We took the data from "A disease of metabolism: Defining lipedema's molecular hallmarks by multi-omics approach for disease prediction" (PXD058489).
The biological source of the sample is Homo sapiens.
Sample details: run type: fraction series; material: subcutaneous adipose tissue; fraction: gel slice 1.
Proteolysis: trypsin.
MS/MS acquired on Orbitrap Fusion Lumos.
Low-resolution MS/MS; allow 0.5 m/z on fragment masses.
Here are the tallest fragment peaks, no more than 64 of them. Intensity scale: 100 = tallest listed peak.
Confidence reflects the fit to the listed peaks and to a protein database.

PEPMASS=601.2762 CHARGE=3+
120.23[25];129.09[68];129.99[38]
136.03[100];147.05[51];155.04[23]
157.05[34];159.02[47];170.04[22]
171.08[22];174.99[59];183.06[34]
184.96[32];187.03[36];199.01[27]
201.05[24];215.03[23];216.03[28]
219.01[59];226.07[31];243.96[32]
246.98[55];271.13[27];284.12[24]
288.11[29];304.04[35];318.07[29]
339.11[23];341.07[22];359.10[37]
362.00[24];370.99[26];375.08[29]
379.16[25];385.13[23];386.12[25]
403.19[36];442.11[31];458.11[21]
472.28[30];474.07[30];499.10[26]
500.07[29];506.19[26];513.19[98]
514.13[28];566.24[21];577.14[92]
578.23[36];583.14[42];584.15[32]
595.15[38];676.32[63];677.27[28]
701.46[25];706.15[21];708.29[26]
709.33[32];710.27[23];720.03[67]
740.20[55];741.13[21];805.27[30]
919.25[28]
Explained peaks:
174.99 → y1 +R
288.11 → y2 +L
359.10 → y3 +A
506.19 → y4 +M[Oxidation]
577.14 → y5 +A
740.20 → y6 +Y
246.98 → b2 +M[Oxidation]V
304.04 → b3 +G
403.19 → b4 +V
341.07 → y3-H2O
385.13 → b4-H2O
458.11 → b9-H2O^2
805.27 → b15-H2O^2
219.01 → a2
375.08 → a4
595.15 → p-H2O^3
136.03 → immonium Y
578.23 → y5+i
741.13 → y6+i
Possible sequences:
#1 M[Oxidation]VGVSDDVNEYAM[Oxidation]ALR: near certain
Mods: oxidation on M1 and oxidation on M13; Formula: C74H120N20O28S2; Monoisotopic mass: 1800.8022 Da; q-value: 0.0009; Protein: E3 ubiquitin-protein ligase RNF123 (RNF123, Q5XPI4); Protein's organism: Homo sapiens; Precursor neutral mass: 1800.807 Da; Order not fixed by the main ion series: M1-V2, S5-E10